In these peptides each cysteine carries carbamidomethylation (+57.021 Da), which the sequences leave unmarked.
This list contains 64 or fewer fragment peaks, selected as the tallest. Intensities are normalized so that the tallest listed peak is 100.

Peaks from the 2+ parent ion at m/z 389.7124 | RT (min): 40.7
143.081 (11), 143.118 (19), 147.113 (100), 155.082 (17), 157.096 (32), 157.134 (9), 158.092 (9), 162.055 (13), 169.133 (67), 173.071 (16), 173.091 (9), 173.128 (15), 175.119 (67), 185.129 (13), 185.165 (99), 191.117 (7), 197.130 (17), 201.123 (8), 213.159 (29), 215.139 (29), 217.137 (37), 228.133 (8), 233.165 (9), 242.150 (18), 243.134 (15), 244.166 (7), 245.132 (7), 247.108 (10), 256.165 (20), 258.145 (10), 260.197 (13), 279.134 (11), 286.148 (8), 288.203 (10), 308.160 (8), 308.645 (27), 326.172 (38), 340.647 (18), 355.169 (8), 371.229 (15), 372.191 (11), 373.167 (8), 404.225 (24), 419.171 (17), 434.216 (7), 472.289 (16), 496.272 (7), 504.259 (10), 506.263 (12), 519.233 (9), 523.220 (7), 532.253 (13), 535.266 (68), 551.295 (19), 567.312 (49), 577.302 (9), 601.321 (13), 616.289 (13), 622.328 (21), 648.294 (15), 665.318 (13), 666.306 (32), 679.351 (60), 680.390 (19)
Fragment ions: y1+ +R (175.119); y4+ +SAA (404.225); y5+ +F (551.295); y6+ +A (622.328); y7+ +G (679.351); b2+ +VG (157.096); b3+ +A (228.133); y1-NH3+ (158.092)
Candidate peptides: {"VGAFSAAR": "99%"}
Modifications: none
Theoretical neutral mass: 777.4133 Da
Mass error: -4.0 ppm
Matched intensity: 18%
Species: Rattus norvegicus
Measured neutral mass: 777.410 Da
Order taken from the database: S5-A7

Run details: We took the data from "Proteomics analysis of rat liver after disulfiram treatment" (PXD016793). Sample organism: Rattus norvegicus. Recorded for this sample: strain: Sprague-Dawley; material: liver; treatment: disulfiram; dose: 100 mg/kg body weight; medium: standard diet; time: 12 weeks. Proteolytic enzyme: trypsin. MS2 spectra: HCD, acquired on Q Exactive.